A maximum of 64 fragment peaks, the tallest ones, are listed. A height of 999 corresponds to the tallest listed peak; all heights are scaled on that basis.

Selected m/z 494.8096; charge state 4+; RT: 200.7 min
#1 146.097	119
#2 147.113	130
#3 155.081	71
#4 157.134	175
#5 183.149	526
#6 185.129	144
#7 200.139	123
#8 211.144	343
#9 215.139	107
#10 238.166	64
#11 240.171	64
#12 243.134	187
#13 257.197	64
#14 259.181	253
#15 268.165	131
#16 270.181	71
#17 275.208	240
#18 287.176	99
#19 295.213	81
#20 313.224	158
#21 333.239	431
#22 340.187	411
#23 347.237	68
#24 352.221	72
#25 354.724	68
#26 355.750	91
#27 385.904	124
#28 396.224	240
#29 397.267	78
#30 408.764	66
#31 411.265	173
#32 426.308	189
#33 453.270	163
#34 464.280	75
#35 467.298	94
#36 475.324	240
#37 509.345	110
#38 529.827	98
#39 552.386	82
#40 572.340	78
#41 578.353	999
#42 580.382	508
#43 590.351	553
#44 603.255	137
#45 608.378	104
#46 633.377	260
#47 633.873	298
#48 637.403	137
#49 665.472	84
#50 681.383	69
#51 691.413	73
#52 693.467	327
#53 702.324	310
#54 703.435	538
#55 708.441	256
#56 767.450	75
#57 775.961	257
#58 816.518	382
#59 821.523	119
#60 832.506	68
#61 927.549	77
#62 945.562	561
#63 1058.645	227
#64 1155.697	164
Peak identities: 147.11 is y1 +K, 275.21 is y2 +K, 475.32 is y4 +SI, 238.17 is y4²⁺, 590.35 is y5 +D, 703.44 is y6 +L, 352.22 is y6²⁺, 816.52 is y7 +I, 408.76 is y7²⁺, 945.56 is y8 +E, 1058.65 is y9 +L, 529.83 is y9²⁺, 1155.70 is y10 +P, 578.35 is y10²⁺, 385.90 is y10³⁺, 775.96 is y14²⁺, 832.51 is y15²⁺ +L, 185.13 is b2 +IA, 313.22 is b3 +K, 426.31 is b4 +L, 580.38 is b6 +PG, 693.47 is b7 +I, 347.24 is b7²⁺, 821.52 is b8 +Q, 411.27 is b8²⁺, 637.40 is b12²⁺, 257.20 is y2-H2O, 572.34 is y5-H2O, 927.55 is y8-H2O, 464.28 is y8-H2O²⁺, 633.38 is y11-H2O²⁺, 633.87 is y11-NH3²⁺, 767.45 is y14-NH3²⁺, 295.21 is b3-H2O, 157.13 is a2, 552.39 is a6, 665.47 is a7, 155.08 is int PG, 183.15 is int LP-CO, 200.14 is int AK, 211.14 is int LP, 215.14 is int LE-CO, 243.13 is int LE, 268.17 is int LPG, 340.19 is int PLE, 396.22 is int PGIQ, 453.27 is int PLEI, 681.38 is int PLEILD
Top candidate: IAKLPGIQPLEILDSIKK (0.99)
Modifications: none
Molecular formula: C92H162N22O25
Monoisotopic mass: 1975.2081 Da
Backbone bonds with an ion: 14 of 17
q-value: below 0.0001
Species: Drosophila melanogaster
Precursor neutral mass: 1975.209 Da
Order not shown by the fragments: I1-A2, P5-G6, S15-I16

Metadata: The specimen is from Drosophila melanogaster. Recorded for this sample: strain: S2R+; material: cells; genotype: control knockdown (lacZ dsRNA). The peptides come from proteins digested with trypsin. Recorded with HCD fragmentation (instrument: Q Exactive Plus).